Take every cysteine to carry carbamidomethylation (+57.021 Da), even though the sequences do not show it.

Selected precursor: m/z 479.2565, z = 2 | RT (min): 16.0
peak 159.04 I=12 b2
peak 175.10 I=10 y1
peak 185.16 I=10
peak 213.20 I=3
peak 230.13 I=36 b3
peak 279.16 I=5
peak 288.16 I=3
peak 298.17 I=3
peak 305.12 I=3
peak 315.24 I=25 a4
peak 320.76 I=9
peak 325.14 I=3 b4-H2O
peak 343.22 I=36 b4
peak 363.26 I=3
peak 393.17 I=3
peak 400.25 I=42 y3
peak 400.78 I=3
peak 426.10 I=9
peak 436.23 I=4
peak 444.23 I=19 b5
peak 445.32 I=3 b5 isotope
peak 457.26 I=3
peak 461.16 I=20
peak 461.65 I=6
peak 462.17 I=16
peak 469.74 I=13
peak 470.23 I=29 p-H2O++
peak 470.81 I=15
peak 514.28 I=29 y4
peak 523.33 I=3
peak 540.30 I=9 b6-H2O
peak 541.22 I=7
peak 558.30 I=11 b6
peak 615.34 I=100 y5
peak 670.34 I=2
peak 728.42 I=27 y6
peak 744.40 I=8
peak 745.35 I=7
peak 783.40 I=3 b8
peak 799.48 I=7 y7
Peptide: TGAITNPQR
Posterior probability: 0.99
Competing matches: none
Modified residues: none
Theoretical neutral mass: 956.5039 Da
Precursor error: -5.7 ppm
Bond coverage: 6 of 8
From protein: Multifunctional fusion protein (AB1Y20_019795, A0AB34JV15)
Organism: Prymnesium parvum
Residues the ladder does not order: T1-G2, P7-Q8

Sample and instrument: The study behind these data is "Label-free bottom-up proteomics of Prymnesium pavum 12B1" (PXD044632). The sample comes from Prymnesium parvum. Bottom-up label-free proteomics of the haptophyte alga Prymnesium parvum strain 12B1, aimed at finding tryptic peptides that confirm expression of the putative giant PKZILLA polyketide synthase proteins. One cell pellet was digested and injected three times as technical replicates. Sample details: strain: 12B1; material: lyophilized cell pellet; extract: tryptic peptides (urea/SDS lysate). Protein cleavage by trypsin. MS/MS on Orbitrap Fusion, fragmentation by CID. Fragments were measured at unit resolution, so match them within 0.5 m/z.